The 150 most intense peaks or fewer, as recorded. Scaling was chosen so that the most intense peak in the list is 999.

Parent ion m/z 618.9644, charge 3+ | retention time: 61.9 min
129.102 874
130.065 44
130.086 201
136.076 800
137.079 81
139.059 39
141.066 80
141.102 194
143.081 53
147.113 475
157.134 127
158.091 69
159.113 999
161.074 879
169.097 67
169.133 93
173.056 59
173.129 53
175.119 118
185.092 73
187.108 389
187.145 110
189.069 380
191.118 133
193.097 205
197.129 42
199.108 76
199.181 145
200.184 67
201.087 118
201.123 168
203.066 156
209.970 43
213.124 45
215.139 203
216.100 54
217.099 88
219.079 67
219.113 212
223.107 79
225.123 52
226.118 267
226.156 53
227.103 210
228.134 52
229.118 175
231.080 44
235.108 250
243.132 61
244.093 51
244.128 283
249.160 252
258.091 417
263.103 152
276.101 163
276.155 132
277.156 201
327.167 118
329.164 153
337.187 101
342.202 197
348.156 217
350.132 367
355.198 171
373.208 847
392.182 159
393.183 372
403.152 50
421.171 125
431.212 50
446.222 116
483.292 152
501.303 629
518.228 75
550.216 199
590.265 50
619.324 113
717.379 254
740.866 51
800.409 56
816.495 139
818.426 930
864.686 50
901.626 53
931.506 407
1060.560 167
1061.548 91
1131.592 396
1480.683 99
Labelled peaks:
ion	m/z
y1-18	129.102
y1-17	130.086
y1	147.113
a2	161.074
y3^2	187.108
internal IT-28	187.145
b2	189.069
internal FA-28	191.118
internal IT-18	197.129
internal PE-28	199.108
internal AE	201.087
internal SD	203.066
internal IT	215.139
internal MS	219.079
internal FA	219.113
internal EI-18	225.123
internal KP	226.156
internal PE	227.103
internal DF-28	235.108
internal EI	243.132
internal DK	244.128
b3-18	258.091
internal DF	263.103
b3	276.101
y2	276.155
internal FAE	348.156
internal SDF	350.132
y3-18	355.198
y3	373.208
internal SDFA	421.171
internal ITTD	431.212
internal TTDK	446.222
y4-18	483.292
y4	501.303
y6	717.379
y13^2	740.866
y7-18	800.409
y7	818.426
y8	931.506
y9	1060.560
y10	1131.592
ID: GMSVSDFAEITTDKPEK (0.99)
Mass error: -0.2 ppm | Explained intensity: 61% | Taxon: Priestia megaterium | Neutral mass: 1853.871 Da

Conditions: Species: Priestia megaterium NBRC 15308 = ATCC 14581. Recorded for this sample: strain: NBRC 15308 (ATCC 14581). Protein digestion was performed with trypsin. Spectra from Q Exactive.